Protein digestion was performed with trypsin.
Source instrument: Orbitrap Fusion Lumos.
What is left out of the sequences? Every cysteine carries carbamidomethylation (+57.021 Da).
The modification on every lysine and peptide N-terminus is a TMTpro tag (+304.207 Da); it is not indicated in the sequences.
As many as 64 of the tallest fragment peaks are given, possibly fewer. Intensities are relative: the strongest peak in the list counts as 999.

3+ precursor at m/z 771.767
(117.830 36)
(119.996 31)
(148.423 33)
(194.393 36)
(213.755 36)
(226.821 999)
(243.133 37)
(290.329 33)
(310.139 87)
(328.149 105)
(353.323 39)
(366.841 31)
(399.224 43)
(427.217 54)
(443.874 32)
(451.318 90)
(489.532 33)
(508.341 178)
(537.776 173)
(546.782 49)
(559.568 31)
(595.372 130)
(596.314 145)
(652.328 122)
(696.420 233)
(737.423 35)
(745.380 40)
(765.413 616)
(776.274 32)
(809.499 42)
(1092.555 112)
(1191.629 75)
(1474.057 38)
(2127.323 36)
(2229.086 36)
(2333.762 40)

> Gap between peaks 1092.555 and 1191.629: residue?
The match is valine (V): gap 99.074, residue mass 99.068.

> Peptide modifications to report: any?
Yep: deamidation on N2.

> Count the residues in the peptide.
Peptide length = 16 residues.

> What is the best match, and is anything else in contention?
TN[+0.9840]MIPTEVLEAITSGK
Conf.: strong

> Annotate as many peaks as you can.
243.13 -> internal-LE | 310.14 -> internal-PTE-H2O | 328.15 -> internal-PTE | 427.22 -> internal-PTEV | 451.32 -> y1 | 508.34 -> y2 | 595.37 -> y3 | 652.33 -> b3 | 696.42 -> y4 | 765.41 -> b4 | 809.50 -> y5 | 1092.56 -> b7 | 1191.63 -> b8

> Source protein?
Endolytic murein transglycosylase (mltG, Q6MRF5), residues 93 to 108.